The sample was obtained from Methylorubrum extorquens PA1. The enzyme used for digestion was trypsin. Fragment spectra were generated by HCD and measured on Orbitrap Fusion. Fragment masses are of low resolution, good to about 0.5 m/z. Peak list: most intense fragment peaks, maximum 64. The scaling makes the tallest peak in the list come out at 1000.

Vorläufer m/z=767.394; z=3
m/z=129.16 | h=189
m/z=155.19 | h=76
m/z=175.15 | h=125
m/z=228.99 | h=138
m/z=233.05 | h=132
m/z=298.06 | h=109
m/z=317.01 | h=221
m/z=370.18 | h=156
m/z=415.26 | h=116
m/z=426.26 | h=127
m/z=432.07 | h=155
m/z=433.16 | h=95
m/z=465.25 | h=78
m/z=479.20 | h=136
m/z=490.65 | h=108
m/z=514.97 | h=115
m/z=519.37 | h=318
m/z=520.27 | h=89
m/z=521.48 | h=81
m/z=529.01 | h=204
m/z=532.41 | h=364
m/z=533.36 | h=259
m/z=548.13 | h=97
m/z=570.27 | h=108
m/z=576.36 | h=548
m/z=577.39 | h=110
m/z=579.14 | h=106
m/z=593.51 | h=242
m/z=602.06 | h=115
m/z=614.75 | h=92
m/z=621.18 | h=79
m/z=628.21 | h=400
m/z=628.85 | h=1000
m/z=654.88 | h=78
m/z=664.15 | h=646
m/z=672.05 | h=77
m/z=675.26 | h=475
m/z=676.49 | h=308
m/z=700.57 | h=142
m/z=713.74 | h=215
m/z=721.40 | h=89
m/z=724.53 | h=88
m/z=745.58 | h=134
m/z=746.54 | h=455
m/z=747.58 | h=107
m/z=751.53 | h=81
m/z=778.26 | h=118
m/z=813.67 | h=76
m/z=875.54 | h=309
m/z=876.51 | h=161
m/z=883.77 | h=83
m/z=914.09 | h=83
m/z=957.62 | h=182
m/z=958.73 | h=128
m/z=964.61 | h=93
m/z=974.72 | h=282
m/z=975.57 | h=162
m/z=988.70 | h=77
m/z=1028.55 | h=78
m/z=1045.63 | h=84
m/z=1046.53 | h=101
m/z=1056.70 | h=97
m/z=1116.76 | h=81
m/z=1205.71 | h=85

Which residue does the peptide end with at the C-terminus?
Arginine, written R.

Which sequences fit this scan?
RFEVPAEQVQAAVEAVGSDAAR
Confidence: 99%

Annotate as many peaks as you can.
y1: 175.15
y5: 519.37
y6: 576.36
y7: 675.26
y8: 746.54
y9: 875.54
y10: 974.72
y11: 1045.63
y12: 1116.76
b4: 532.41
b6: 700.57
b8: 957.62
b9: 1056.70
b9^2+: 529.01
b11^2+: 628.21
b12^2+: 664.15
b13^2+: 713.74
b14^2+: 778.26
b15^2+: 813.67
b12-18^2+: 654.88
a1: 129.16
y5 iso1: 520.27
y6 iso1: 577.39
y8 iso1: 747.58
y9 iso1: 876.51
b8 iso1: 958.73
y10 iso1: 975.57

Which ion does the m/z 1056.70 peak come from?
You are looking at b9 at m/z 1056.70, which corresponds to the first 9 residues (RFEVPAEQV), charge 1+.

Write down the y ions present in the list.
y1, y5, y6, y7, y8, y9, y10, y11 and y12.